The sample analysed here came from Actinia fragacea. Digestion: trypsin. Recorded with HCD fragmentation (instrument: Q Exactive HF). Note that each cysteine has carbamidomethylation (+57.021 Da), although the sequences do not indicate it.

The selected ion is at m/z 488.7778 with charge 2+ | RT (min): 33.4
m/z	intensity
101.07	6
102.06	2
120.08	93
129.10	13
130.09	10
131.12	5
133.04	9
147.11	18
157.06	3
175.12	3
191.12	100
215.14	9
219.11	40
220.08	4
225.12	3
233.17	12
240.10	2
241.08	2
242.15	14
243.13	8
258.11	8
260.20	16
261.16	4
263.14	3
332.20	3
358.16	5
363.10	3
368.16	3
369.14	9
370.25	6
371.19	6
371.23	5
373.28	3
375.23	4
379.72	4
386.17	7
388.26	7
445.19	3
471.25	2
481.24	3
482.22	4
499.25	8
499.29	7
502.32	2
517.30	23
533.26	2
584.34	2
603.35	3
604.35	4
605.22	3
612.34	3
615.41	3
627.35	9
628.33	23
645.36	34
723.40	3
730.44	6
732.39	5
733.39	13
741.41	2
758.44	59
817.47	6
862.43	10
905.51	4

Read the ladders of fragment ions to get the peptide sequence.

The precursor ion at m/z 488.7778 carries charge 2+, so its neutral mass is 975.541 Da.

y ions, from the C-terminus, starting at water plus a proton (19.018):
y1 147.11: +128.09 = K
y2 260.20: +113.09 = L/I
y3 388.26: +128.06 = Q
y4 517.30: +129.04 = E
y5 645.36: +128.06 = Q
y6 758.44: +113.08 = L/I
y7 905.51: +147.07 = F
Intact peptide (MH+) less the final y ion: 71.04 = A

From a start of one proton (1.007), the b ions read from the N-terminal end:
b2 219.11: +218.10 = tentatively A + F, order unknown
b3 332.20: +113.09 = L/I

The peptide AFLQEQLK is the match, with a theoretical mass of 975.539 Da. Caveat: nothing in these steps tells L from I.

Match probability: 99%
Assigned peaks:
* 101.07 = Imm-Q
* 102.06 = Imm-E
* 120.08 = Imm-F
* 129.10 = y1-H2O
* 130.09 = y1-NH3
* 147.11 = y1
* 191.12 = a2
* 219.11 = b2
* 233.17 = FL-CO internal
* 240.10 = QE-H2O internal
* 242.15 = LQ internal
* 258.11 = QE internal
* 260.20 = y2
* 261.16 = FL internal
* 332.20 = b3
* 368.16 = QEQ-H2O internal
* 370.25 = y3-H2O
* 371.19 = LQE internal
* 371.23 = y3-NH3
* 379.72 = y6++
* 386.17 = QEQ internal
* 388.26 = y3
* 499.25 = LQEQ internal
* 499.29 = y4-H2O
* 517.30 = y4
* 627.35 = y5-H2O
* 628.33 = y5-NH3
* 645.36 = y5
* 741.41 = y6-NH3
* 758.44 = y6
* 905.51 = y7